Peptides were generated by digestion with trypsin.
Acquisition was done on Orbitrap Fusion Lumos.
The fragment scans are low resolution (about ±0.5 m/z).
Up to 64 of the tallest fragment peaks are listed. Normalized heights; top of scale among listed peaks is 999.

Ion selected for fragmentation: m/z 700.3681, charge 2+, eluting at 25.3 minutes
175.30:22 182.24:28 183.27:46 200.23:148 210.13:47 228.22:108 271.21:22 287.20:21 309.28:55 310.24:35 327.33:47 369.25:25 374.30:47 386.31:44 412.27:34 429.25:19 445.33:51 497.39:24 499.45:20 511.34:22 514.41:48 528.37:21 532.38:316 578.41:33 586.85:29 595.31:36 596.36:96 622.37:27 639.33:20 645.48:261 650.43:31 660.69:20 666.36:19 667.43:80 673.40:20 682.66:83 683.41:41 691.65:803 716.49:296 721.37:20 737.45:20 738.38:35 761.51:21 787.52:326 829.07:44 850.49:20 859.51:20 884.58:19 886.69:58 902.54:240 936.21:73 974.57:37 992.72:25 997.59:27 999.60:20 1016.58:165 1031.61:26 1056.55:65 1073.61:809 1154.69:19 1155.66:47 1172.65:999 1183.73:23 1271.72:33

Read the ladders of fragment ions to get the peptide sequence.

The precursor is at m/z 700.3681, its charge is 2+, and its neutral mass is 1398.722 Da.

The y ladder begins at 19.018 (water plus a proton) and is read from the C-terminus:
y1 175.30: +156.28 = R
y ion 374.30: +199.00 = possibly A + K/Q (order not shown)
y ion 445.33: +71.03 = A
y ion 532.38: +87.05 = S
y ion 645.48: +113.10 = L/I
y ion 716.49: +71.01 = A
y ion 787.52: +71.03 = A
y ion 902.54: +115.02 = D
y ion 1016.58: +114.04 = N
y ion 1073.61: +57.03 = G
y ion 1172.65: +99.04 = V
y ion 1271.72: +99.07 = V
From the last y ion to the whole peptide (MH+): 128.01 = K/Q

b-ion ladder, read starting at the N-terminus, from a single proton (1.007):
b2 228.22: +227.21 = possibly A + R, or K/Q + V, or L/I + N (order not shown)
b3 327.33: +99.11 = V

Reading, N- to C-terminus: (K/Q)VVGNDAALSA{199.00}R (unresolved stretches are given as masses). L stands for leucine or isoleucine, which have the same mass.

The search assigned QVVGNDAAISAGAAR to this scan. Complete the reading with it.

The gap of 199.00 is GAA, calculated 199.096.
Whole peptide: calculated 1398.722 Da, measured 1398.722.

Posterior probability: 0.99
Identified fragments: 175.30 y1, 200.23 a2, 210.13 b2-H2O, 228.22 b2, 309.28 b3-H2O, 327.33 b3, 374.30 y4, 445.33 y5, 514.41 y6-H2O, 532.38 y6, 586.85 y13^2+, 595.31 b6-H2O, 596.36 b6-NH3, 645.48 y7, 666.36 b7-H2O, 667.43 b7-NH3, 691.65 precursor-H2O^2+, 716.49 y8, 737.45 b8-H2O, 738.38 b8-NH3, 787.52 y9, 850.49 b9-H2O, 884.58 y10-H2O, 902.54 y10, 999.60 y11-NH3, 1016.58 y11, 1056.55 y12-NH3, 1073.61 y12, 1155.66 y13-NH3, 1172.65 y13, 1271.72 y14